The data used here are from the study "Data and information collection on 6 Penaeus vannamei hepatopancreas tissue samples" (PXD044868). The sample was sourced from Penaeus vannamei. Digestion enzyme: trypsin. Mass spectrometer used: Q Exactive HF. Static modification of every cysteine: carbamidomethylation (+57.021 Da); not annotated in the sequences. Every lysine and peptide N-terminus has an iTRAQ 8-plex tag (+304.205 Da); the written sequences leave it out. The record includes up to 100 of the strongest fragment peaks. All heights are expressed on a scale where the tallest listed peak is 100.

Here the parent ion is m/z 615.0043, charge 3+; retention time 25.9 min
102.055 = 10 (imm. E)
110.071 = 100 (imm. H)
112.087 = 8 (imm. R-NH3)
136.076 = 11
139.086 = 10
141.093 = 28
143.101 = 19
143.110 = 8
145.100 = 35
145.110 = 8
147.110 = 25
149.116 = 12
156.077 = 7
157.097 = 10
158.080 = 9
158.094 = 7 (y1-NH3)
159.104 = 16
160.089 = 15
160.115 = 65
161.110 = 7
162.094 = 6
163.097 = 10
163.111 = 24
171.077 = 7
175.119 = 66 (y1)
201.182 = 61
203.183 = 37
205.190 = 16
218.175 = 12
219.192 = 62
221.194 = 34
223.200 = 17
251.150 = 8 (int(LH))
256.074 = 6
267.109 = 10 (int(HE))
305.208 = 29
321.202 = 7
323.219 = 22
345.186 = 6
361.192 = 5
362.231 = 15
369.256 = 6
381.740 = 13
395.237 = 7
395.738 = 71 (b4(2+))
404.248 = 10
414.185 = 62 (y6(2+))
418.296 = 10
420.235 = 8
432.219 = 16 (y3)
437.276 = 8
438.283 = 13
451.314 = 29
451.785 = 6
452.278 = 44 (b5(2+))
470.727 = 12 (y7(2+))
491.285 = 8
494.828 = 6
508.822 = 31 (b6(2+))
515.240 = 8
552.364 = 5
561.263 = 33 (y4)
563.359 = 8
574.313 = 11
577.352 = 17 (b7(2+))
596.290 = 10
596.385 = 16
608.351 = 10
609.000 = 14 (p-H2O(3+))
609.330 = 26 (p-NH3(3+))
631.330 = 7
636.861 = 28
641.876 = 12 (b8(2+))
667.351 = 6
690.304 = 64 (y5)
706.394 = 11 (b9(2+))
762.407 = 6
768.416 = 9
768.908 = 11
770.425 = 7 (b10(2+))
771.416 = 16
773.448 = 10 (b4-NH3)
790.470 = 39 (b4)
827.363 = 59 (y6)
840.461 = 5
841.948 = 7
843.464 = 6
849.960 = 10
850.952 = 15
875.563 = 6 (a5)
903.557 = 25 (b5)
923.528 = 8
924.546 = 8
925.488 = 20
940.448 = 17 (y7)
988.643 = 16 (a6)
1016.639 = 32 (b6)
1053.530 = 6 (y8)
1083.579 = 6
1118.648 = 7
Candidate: RTVEILHEEQER
Certainty: near certain
Competing matches: none
Mods: only the fixed ones; Formula: C71[13C]7H131N24[15N]O26; Theoretical neutral mass: 1841.9902 Da; Explained intensity: 45%; Bonds covered: 8 of 11; Precursor neutral mass: 1841.991 Da; Residues whose order the peaks leave open: R1-E4